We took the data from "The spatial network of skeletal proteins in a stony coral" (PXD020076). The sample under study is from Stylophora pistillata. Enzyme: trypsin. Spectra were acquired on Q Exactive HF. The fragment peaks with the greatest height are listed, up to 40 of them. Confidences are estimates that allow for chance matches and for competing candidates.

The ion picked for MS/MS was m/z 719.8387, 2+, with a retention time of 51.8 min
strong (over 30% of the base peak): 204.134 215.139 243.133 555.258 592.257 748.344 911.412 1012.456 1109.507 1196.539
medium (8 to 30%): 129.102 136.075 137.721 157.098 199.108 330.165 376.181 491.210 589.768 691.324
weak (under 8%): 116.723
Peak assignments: 129.10 = y1-H2O; 136.08 = imm Y; 157.10 = int GV; 199.11 = int PT; 204.13 = y2; 215.14 = a2; 243.13 = b2; 330.17 = b3; 376.18 = y4; 491.21 = y5; 555.26 = y11^2; 589.77 = y12-H2O^2; 592.26 = y6; 691.32 = b6; 748.34 = b7; 911.41 = y9; 1012.46 = y10; 1109.51 = y11; 1196.54 = y12
Assignment: LESPTYGVTDGN[+0.9840]GK 0.99
Mods: deamidation on N12
Elemental formula: C61H95N15O25
Calculated monoisotopic mass: 1437.6624 Da
Intensity explained: 98%
Backbone bonds with an ion: 10 of 13
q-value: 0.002
Residues whose order the peaks leave open: L1-E2, G11-N12, G13-K14